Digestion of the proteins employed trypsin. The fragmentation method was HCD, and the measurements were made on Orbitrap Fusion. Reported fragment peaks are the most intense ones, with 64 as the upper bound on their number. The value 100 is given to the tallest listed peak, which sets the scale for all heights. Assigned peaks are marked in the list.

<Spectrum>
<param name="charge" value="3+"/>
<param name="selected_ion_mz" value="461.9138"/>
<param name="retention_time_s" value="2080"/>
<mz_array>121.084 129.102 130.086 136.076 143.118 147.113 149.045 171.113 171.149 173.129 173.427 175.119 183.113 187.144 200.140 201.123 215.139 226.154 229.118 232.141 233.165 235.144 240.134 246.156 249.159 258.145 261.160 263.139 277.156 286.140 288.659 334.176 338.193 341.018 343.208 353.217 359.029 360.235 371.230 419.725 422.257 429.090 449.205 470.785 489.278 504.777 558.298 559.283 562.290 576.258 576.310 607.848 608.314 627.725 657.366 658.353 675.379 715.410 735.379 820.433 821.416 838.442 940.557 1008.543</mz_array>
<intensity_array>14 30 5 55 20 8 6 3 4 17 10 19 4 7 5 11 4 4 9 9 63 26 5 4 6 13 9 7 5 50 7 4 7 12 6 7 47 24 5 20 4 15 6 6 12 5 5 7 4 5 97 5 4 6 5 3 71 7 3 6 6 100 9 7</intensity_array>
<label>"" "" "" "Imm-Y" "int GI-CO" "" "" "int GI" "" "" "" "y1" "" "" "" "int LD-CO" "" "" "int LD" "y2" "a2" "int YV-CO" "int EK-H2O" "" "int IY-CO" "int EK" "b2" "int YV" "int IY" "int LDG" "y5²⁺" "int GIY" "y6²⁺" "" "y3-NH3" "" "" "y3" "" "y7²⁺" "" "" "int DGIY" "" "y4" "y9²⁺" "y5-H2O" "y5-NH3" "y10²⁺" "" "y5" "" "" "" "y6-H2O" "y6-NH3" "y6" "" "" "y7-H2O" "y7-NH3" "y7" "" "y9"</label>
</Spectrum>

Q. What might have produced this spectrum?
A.
1) FLDGIYVSEKGR (99%)